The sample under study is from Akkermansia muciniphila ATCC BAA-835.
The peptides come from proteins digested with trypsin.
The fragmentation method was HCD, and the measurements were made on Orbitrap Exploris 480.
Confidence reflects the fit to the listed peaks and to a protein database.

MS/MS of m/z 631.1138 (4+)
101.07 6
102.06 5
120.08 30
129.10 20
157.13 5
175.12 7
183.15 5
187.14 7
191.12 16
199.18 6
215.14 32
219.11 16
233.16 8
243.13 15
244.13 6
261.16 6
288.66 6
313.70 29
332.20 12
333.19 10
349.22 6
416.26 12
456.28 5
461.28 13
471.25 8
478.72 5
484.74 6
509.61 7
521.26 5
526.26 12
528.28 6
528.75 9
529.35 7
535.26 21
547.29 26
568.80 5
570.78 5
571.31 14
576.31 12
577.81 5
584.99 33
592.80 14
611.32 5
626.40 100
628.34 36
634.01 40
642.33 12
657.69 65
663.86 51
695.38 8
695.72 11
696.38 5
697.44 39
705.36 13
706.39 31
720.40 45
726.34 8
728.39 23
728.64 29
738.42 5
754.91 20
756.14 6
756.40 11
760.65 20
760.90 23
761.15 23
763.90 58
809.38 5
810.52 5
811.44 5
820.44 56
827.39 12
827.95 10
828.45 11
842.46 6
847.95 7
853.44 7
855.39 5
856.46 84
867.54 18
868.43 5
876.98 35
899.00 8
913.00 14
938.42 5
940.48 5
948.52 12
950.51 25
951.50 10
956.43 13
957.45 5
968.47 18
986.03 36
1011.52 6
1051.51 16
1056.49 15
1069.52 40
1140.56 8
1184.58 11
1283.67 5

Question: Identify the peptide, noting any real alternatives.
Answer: RLPVFREELDAISQGLAPLLQR - 99%

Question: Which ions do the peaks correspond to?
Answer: 101.07 -> Q immonium, 102.06 -> E immonium, 120.08 -> F immonium, 175.12 -> y1, 313.70 -> y5^2, 349.22 -> y6^2, 416.26 -> y3, 509.61 -> b13^3, 529.35 -> y4, 571.31 -> b15^3, 626.40 -> y5, 628.34 -> b10^2, 663.86 -> b11^2, 697.44 -> y6, 720.40 -> b12^2, 754.91 -> b13-H2O^2, 810.52 -> y7, 827.95 -> b14^2, 828.45 -> b14^2 13C, 847.95 -> b15-NH3^2, 856.46 -> b15^2, 867.54 -> y8, 876.98 -> y16^2, 913.00 -> b16^2, 948.52 -> b17^2
Probable second peptide in the scan: LEERPIDDTIAFLIDKVKSTYEDKASR [z=5] - 243.13 -> b2, 333.19 -> y3, 461.28 -> y4, 528.28 -> b4, 576.31 -> y5, 705.36 -> y6, 738.42 -> b6, 853.44 -> b7, 968.47 -> b8, 1056.49 -> y9, 1069.52 -> b9, 1184.58 -> y10, 1283.67 -> y11